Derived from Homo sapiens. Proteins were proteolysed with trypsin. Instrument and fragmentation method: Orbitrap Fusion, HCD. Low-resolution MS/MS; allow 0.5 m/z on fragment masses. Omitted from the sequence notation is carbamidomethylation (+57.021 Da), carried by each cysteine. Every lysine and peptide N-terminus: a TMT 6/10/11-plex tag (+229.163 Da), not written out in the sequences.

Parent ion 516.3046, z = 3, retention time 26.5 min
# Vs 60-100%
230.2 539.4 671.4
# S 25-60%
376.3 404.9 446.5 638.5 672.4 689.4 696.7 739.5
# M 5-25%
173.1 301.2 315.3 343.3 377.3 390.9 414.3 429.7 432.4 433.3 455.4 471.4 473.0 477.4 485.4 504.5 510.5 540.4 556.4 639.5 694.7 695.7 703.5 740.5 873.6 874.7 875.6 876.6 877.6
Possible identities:
1) ALAADHTVYK	99%
Molecular formula: C65[13C]8H117N15[15N]2O19
Theoretical neutral mass: 1545.8921 Da
Matched intensity: 58%
Bonds covered: 9 of 9
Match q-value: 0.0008
Protein match: Quinone oxidoreductase (CRYZ, Q08257)
Species: Homo sapiens
Measured neutral mass: 1545.892 Da
Peptide ends: one end was not made by the enzyme
Peak labels: 301.2: b1, 376.3: y1, 377.3: y1 13C, 404.9: b6(2+), 414.3: b2, 446.5: b7-H2O(2+), 455.4: b7(2+), 485.4: b3, 510.5: p-H2O(3+), 539.4: y2, 540.4: y2 13C, 556.4: b4, 638.5: y3, 639.5: y3 13C, 671.4: b5, 672.4: b5 13C, 739.5: y4, 740.5: y4 13C, 876.6: y5